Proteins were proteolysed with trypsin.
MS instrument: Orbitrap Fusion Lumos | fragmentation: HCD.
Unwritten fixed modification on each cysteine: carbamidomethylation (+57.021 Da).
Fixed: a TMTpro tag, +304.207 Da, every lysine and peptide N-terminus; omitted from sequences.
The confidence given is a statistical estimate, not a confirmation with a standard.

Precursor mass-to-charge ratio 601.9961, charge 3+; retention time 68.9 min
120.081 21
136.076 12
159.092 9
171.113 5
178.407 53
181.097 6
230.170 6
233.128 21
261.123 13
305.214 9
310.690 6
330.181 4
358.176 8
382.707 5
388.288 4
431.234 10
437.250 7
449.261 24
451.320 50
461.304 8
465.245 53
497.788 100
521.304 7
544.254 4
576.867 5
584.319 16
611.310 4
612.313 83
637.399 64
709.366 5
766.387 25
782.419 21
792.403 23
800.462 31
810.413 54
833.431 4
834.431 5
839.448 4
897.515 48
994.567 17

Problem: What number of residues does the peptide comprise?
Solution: Peptide length = 9 residues.

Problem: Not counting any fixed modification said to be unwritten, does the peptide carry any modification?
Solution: Nope.

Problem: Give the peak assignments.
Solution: 451.320 -> y1 +K, 637.399 -> y2 +W, 800.462 -> y3 +Y, 897.515 -> y4 +P, 449.261 -> y4^2, 994.567 -> y5 +P, 497.788 -> y5^2, 465.245 -> b1 +C, 612.313 -> b2 +F, 709.366 -> b3 +P, 810.413 -> b4 +T, 310.690 -> y2-NH3^2, 792.403 -> b4-H2O, 437.250 -> a1, 584.319 -> a2, 782.419 -> a4, 233.128 -> PY-CO internal, 261.123 -> PY internal, 358.176 -> PPY internal, 544.254 -> PPYW internal, 120.081 -> F immonium, 136.076 -> Y immonium, 159.092 -> W immonium, 305.214 -> whole tag

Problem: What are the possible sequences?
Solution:
- CFPTPPYWK, 0.99

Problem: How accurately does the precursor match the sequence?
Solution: By calculation the m/z is 601.9964, which means an error of -0.6 ppm.